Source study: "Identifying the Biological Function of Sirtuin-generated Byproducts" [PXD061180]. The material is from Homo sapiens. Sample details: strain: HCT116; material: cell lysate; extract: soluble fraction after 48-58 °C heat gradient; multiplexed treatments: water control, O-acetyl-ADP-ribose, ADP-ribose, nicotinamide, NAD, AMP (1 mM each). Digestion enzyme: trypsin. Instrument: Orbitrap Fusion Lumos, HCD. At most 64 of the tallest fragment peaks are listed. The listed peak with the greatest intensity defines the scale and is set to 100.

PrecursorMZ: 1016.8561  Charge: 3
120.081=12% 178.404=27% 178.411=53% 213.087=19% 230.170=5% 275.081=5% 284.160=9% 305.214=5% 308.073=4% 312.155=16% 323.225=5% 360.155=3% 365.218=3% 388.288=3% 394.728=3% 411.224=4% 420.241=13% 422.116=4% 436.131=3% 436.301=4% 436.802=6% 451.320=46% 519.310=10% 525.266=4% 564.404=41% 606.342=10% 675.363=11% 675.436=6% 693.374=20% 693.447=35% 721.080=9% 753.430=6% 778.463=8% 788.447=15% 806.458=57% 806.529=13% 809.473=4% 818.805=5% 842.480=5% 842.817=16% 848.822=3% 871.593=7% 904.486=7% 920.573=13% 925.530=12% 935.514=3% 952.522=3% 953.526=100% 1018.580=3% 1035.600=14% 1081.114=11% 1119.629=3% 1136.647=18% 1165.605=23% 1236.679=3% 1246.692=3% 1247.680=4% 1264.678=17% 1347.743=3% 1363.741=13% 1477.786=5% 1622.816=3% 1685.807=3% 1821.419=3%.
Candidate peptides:
1. [TMTpro]-DVSSLFPDVVNC[Carbamidomethyl]M[Oxidation]QTDNLELK[TMTpro] (prob. 99%)
PTMs: a TMTpro tag on the N-terminus, carbamidomethylation on C12, oxidation on M13 and a TMTpro tag on K21
Chemical formula: C119[13C]14H216N28[15N]4O44S2
Monoisotopic mass: 3047.5441 Da
Precursor mass error: +0.8 ppm
Matched intensity: 75%
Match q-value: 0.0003
Protein match: AP-2 complex subunit beta (AP2B1, P63010)
Protein positions: 46-66
Species: Homo sapiens
Neutral mass: 3047.546 Da
Peak labels: 953.526: b6; 806.458: b5; 451.320: y1; 564.404: y2; 693.447: y3; 1165.605: b8; 693.374: b4; 213.087: int PD; 1136.647: y7; 1264.678: b9; 312.155: int PDV; 788.447: b5-18; 1035.600: y6; 806.529: y4; 1363.741: b10; 420.241: b1; 920.573: y5; 925.530: a6; 120.081: immonium F; 675.363: b4-18; 519.310: b2; 606.342: b3; 778.463: a5; 675.436: y3-18; 305.214: intact tag; 275.081: int NC[Carbamidomethyl]; 1477.786: b11; 525.266: int PDVVN; 411.224: int PDVV; 308.073: int C[Carbamidomethyl]M[Oxidation]; 1247.680: y8-17; 422.116: int NC[Carbamidomethyl]M[Oxidation]; 1685.807: y11; 1236.679: a9; 935.514: b6-18; 1347.743: y9-64; 1246.692: y8-18; 360.155: int FPD; 1018.580: y6-17; 1119.629: y7-17; 436.131: int C[Carbamidomethyl]M[Oxidation]Q